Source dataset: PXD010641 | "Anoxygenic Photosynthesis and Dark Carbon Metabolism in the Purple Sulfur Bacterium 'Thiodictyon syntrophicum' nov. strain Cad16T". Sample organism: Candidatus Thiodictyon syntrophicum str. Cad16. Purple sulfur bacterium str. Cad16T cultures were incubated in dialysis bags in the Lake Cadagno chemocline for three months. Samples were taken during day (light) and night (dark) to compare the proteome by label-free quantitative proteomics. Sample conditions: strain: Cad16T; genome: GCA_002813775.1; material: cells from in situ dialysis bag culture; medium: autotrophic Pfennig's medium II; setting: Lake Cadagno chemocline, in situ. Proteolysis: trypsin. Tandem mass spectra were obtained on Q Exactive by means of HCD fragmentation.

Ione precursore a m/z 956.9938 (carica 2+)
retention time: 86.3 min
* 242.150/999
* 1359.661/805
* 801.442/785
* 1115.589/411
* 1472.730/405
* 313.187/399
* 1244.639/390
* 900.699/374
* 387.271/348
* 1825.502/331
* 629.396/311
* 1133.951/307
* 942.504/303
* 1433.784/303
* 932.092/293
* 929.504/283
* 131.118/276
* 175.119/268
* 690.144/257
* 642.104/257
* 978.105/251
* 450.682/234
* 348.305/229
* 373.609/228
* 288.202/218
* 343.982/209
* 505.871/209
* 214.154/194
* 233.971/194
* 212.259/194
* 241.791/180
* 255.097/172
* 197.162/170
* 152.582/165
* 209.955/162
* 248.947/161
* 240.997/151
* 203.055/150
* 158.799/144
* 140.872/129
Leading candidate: LQAQLDEWQGDLEVLR, near certain, 99%
Calculated mass: 1911.9690 Da
Error: +2.1 ppm
Matched intensity: 46%
Cleavages seen: 11 of 15
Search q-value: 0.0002
Source protein: Coiled coil domain-containing protein (THSYN_25350, A0A2K8UEN4)
Location: 11-26
Neutral mass: 1911.973 Da
Stretches of unproven order: L1-Q2, D6-E7, G10-D11, L12-E13
Peak annotations: y1 at 175.119 | a2 at 214.154 | b2 at 242.150 | y2 at 288.202 | b3 at 313.187 | y3 at 387.271 | y5 at 629.396 | y7 at 801.442 | y8 at 929.504 | y9 at 1115.589 | y11 at 1359.661 | y12 at 1472.730